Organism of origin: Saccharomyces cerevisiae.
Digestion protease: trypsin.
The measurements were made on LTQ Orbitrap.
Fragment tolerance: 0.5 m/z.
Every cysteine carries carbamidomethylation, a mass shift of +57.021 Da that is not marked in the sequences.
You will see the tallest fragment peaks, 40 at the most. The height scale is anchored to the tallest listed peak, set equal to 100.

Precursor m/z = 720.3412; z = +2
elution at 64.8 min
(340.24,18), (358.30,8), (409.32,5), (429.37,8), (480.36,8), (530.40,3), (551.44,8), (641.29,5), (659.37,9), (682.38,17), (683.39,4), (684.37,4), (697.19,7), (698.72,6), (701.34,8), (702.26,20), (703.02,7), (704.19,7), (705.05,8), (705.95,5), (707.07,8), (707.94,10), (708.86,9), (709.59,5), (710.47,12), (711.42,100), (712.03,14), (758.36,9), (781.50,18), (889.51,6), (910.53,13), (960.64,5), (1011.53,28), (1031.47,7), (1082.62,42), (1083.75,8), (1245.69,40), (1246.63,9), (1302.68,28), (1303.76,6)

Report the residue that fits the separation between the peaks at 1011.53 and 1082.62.
A difference of 71.09 is observed; it matches alanine (A), residue mass 71.04.

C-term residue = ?
It is arginine (R).

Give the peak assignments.
409.32 = y3 +SFR, 480.36 = y4 +A, 551.44 = y5 +A, 682.38 = y6 +M, 781.50 = y7 +V, 910.53 = y8 +E, 1011.53 = y9 +T, 1082.62 = y10 +A, 1245.69 = y11 +Y, 1302.68 = y12 +G, 358.30 = b3 +HGY, 429.37 = b4 +A, 530.40 = b5 +T, 659.37 = b6 +E, 758.36 = b7 +V, 889.51 = b8 +M, 960.64 = b9 +A, 1031.47 = b10 +A, 340.24 = b3-H2O, 641.29 = b6-H2O, 711.42 = parent-H2O^2, 683.39 = y6 iso1, 1083.75 = y10 iso1, 1246.63 = y11 iso1, 1303.76 = y12 iso1

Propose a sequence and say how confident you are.
- HGYATEVMAASFR: confident, 99%